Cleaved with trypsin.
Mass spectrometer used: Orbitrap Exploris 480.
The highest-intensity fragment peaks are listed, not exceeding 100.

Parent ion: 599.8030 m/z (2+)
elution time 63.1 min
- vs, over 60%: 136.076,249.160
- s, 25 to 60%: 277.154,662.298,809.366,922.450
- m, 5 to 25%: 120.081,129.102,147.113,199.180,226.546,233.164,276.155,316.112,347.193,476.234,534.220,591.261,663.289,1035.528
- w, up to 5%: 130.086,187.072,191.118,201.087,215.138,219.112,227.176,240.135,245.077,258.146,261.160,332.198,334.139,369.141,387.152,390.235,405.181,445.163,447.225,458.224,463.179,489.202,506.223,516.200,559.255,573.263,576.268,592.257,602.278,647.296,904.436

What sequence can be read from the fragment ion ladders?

The 2+ precursor ion, m/z 599.8030, has neutral mass 1197.591 Da.

The y-ion series, read from the C-terminus, with a start of 19.018 (water plus a proton):
y1 147.113: +128.095 = K
y2 276.155: +129.042 = E
y3 347.193: +71.038 = A
y4 476.234: +129.041 = E
y5 591.261: +115.027 = D
y6 662.298: +71.037 = A
y7 809.366: +147.068 = F
y8 922.450: +113.084 = L/I
y9 1035.528: +113.078 = L/I
End of the y ladder to MH+: 163.07 = Y

From a start of one proton (1.007), the b ions read from the N-terminal end:
b2 277.154: +276.147 = a gap that fits L/I + Y (order open)
b3 390.235: +113.081 = L/I

YLIFADEAEK matches; calculated mass 1197.592 Da. Telling L from I takes more than these masses.

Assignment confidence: 99%
Peak assignments:
120.081  immonium F
129.102  y1-H2O
130.086  y1-NH3
136.076  immonium Y
147.113  y1
187.072  AD internal
191.118  FA-CO internal
199.180  LI-CO internal
201.087  EA internal
219.112  FA internal
227.176  LI internal
233.164  IF-CO internal
245.077  DE internal
249.160  a2
258.146  y2-H2O
261.160  IF internal
276.155  y2
277.154  b2
316.112  ADE internal
332.198  IFA internal
334.139  FAD internal
347.193  y3
387.152  ADEA internal
390.235  b3
447.225  IFAD internal
458.224  y4-H2O
463.179  FADE internal
476.234  y4
591.261  y5
662.298  y6
809.366  y7
904.436  y8-H2O
922.450  y8
1035.528  y9